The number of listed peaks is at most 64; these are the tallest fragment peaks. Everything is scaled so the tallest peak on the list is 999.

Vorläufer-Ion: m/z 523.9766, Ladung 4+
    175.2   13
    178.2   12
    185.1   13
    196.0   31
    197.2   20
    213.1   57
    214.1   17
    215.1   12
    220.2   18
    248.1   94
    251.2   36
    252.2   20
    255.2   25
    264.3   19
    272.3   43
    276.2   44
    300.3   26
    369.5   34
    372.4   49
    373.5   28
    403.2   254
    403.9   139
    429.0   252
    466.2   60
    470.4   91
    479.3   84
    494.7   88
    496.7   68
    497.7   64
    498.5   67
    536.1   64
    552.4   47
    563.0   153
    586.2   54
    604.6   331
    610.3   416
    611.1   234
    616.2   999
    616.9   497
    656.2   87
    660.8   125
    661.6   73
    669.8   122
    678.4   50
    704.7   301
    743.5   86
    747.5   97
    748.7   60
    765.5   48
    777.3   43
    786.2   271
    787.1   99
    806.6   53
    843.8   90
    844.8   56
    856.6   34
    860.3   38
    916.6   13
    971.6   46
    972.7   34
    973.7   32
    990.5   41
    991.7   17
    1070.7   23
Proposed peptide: SC[+57.0215]C[+57.0215]DYSLHVDISE[+57.0215]WHK (confidence 0.45); SC[+57.0215]C[+57.0215]DYSLHVDISEWH[+57.0215]K (confidence 0.30)
The peaks do not settle the modification site.
Precursor neutral mass: 2091.877 Da
Annotation (first sequence): 248.1 (b2+); 372.4 (y5++); 429.0 (y6++); 470.4 (y3+); 536.1 (y8++); 563.0 (y13+++); 604.6 (y9++); 610.3 (b10-H2O++ or y14-H2O+++); 616.2 (y14+++); 656.2 (y4+); 660.8 (y10++); 669.8 (y15+++); 704.7 (y11++); 743.5 (y5+); 786.2 (y12++); 843.8 (y13++); 856.6 (y6+); 971.6 (y7+); 972.7 (y7+ M+1); 1070.7 (y8+)

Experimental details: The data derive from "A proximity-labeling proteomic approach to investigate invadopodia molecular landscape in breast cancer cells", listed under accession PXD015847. Sample species: Homo sapiens. Experimental condition: strain: MDA-MB-231; material: cells; extract: avidin pulldown of biotinylated proteins. Digestion enzyme: trypsin. The spectra were recorded on LTQ Orbitrap Velos. Expect fragment mass errors of up to 0.5 m/z.